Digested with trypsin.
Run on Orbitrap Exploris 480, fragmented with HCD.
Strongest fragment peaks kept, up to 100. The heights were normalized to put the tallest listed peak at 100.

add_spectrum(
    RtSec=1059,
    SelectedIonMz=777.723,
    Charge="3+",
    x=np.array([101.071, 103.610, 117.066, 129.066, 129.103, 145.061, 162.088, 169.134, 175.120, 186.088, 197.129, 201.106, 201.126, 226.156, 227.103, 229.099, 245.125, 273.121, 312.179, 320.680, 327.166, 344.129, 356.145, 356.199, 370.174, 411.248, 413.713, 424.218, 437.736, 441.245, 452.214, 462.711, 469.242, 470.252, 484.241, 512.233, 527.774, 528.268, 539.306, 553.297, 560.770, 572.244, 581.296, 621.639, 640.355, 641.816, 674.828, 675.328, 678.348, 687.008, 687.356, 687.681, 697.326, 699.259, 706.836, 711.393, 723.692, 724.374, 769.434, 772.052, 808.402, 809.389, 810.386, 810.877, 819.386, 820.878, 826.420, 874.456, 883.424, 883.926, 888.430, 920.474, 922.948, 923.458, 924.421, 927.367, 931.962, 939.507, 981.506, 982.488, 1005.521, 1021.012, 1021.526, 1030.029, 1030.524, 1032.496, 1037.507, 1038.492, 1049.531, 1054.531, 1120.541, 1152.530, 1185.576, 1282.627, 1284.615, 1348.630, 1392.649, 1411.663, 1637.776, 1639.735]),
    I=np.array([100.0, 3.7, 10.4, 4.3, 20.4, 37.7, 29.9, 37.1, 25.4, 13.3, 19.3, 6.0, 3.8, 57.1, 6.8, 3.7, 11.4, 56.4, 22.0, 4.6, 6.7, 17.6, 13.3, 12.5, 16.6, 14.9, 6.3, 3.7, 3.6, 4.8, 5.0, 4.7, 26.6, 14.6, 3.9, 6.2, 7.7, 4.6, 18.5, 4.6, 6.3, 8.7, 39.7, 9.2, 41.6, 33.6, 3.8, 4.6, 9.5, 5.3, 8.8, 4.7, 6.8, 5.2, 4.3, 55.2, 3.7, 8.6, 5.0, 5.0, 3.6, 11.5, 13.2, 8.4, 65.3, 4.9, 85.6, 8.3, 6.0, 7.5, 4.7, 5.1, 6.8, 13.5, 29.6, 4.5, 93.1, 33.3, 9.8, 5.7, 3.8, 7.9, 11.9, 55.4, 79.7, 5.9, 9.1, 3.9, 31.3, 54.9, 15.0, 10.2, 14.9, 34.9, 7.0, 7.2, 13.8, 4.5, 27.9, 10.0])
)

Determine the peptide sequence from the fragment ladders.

The precursor ion (m/z 777.723, charge 3+) has a neutral mass of 2330.147 Da.

y ladder, read from the C-terminal end, beginning with water plus a proton (19.018):
y1 175.120: +156.102 = R
y2 312.179: +137.059 = H
y3 411.248: +99.069 = V
y4 539.306: +128.058 = Q
y5 640.355: +101.049 = T
y6 711.393: +71.038 = A
y7 826.420: +115.027 = D
y8 939.507: +113.087 = L/I
y9 1054.531: +115.024 = D
y10 1185.576: +131.045 = M
y11 1282.627: +97.051 = P
y12 1411.663: +129.036 = E
y14 1637.776: +226.113 = possibly E + P
Final y -> MH+: 693.38 = an unread stretch

Reading the b ions from the N-terminus, with a proton (1.007) as the start:
b2 145.061: +144.054 = possibly G + S
b3 273.121: +128.060 = Q
b4 370.174: +97.053 = P
b5 469.242: +99.068 = V
b? 1049.531: +580.289 = an unread stretch
b? 1392.649: +343.118 = an unread stretch

From b 469.242, y 1637.776 and the neutral mass: 225.14 = possibly K + P

So far the sequence reads [144.054 Da]QPV[225.14 Da][226.113 Da]EPMDLDATQVHR, with masses in place of the unread parts. Each L may be isoleucine.

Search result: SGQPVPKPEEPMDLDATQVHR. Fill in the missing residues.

The gap of 144.054 is SG, calculated 144.053.
The gap of 225.14 is PK, calculated 225.148.
The gap of 226.113 is PE, calculated 226.095.
The whole peptide comes to 2330.132 Da, against 2330.147 measured.

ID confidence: high
Peak annotations: 101.071 is imm Q; 117.066 is a2; 145.061 is b2; 169.134 is internal PV-CO; 175.120 is y1; 186.088 is internal GQ; 197.129 is internal PV; 226.156 is internal PK; 227.103 is internal PE; 245.125 is a3; 273.121 is b3; 312.179 is y2; 320.680 is y5(2+); 344.129 is internal PMD; 356.145 is internal PEE; 356.199 is y6(2+); 370.174 is b4; 411.248 is y3; 413.713 is y7(2+); 441.245 is a5; 452.214 is b5-NH3; 469.242 is b5; 470.252 is y8(2+); 484.241 is internal KPEE; 527.774 is y9(2+); 539.306 is y4; 572.244 is internal PMDLD; 581.296 is internal PKPEE; 640.355 is y5; 641.816 is y11(2+); 678.348 is internal PKPEEP; 697.326 is y12-H2O(2+); 711.393 is y6; 772.052 is precursor-NH3(3+); 808.402 is y7-H2O; 809.389 is y7-NH3; 810.386 is y14-H2O(2+); 810.877 is b15(2+); 819.386 is y14(2+); 826.420 is y7; 922.948 is y16-H2O(2+); 931.962 is y16(2+); 939.507 is y8; 1021.012 is y18-H2O(2+); 1030.029 is y18(2+); 1030.524 is y18(2+) iso1; 1032.496 is b10-NH3; 1037.507 is y9-NH3; 1049.531 is b10; 1054.531 is y9; 1185.576 is y10; 1282.627 is y11; 1392.649 is b13; 1411.663 is y12; 1637.776 is y14